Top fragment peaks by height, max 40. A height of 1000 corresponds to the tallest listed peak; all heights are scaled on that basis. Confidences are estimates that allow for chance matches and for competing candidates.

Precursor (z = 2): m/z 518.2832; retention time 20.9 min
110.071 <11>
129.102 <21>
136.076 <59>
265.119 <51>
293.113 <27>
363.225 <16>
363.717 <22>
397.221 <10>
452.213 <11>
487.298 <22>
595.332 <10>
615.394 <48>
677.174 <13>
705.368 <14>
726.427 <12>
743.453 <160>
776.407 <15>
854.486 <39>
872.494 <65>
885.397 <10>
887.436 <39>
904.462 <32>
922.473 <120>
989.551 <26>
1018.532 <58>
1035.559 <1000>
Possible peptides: {"YEQKRAQL": "99%"}
Modified residues: none
Molecular formula: C45H74N14O14
Backbone bonds with an ion: 7 of 7
Source protein: WW domain-binding protein 11 (WBP11, Q9Y2W2)
Observed mass: 1034.552 Da
Order taken from the database: none
Annotation:
y4: 487.298
y5 +K: 615.394
y6 +Q: 743.453
y7 +E: 872.494
b2 +YE: 293.113
b5 +QKR: 705.368
b6 +A: 776.407
b7 +Q: 904.462
y6-NH3: 726.427
y6-NH3++: 363.717
y7-H2O: 854.486
b7-NH3: 887.436
a2: 265.119
precursor: 1035.559
imm(Y): 136.076

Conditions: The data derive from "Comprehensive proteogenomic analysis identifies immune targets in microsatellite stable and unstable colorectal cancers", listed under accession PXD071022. The sample was prepared from Homo sapiens. Experimental condition: material: primary tumor tissue (large intestine); clinical group: colorectal adenocarcinoma; extract: HLA class I peptides (W6/32 immunoprecipitation). The peptides under study were measured in the absence of a protease digestion step. Spectrometer: Orbitrap Ascend.